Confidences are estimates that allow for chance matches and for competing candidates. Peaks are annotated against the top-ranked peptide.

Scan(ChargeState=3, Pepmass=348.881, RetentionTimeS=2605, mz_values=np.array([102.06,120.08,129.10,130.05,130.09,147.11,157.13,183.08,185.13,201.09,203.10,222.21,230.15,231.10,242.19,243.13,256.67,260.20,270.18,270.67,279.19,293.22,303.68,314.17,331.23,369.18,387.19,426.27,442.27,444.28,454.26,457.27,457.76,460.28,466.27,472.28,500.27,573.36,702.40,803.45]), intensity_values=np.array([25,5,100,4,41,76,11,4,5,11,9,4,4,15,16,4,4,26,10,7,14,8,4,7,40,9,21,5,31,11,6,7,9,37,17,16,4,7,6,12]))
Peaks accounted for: y1+ (147.11), y2+ (260.20), y3+ (331.23), y4+ (460.28), y5+ (573.36), y6+ (702.40), y7+ (803.45), y8++ (466.27), b2+ (242.19), b4+ (472.28), y1-H2O+ (129.10), y1-NH3+ (130.09), y4-H2O+ (442.27), y8-H2O++ (457.27), y8-NH3++ (457.76), b4-H2O+ (454.26), a4+ (444.28), internal-AL-CO (157.13), internal-EA-H2O (183.08), internal-AL (185.13), internal-EA (201.09), internal-TE-CO (203.10), internal-KT (230.15), internal-TE (231.10), internal-EI (243.13), internal-IEA (314.17), imm E (102.06)
Candidates:
1) IKTEIEALK - 65%
2) LKTEIEALK - 35%
Neutral mass: 1043.621 Da

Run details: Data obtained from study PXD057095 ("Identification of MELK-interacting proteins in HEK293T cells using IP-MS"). Taxon: Homo sapiens. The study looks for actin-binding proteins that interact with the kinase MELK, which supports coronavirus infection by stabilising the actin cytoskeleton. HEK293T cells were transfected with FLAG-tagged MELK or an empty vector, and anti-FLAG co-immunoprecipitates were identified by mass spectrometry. Experimental condition: strain: HEK293T; material: cell lysate; extract: anti-FLAG immunoprecipitate, 3×FLAG peptide eluate; time: 48 h after transfection. Peptides were produced with trypsin as the protease. Acquisition details: instrument Q Exactive HF, fragmentation HCD.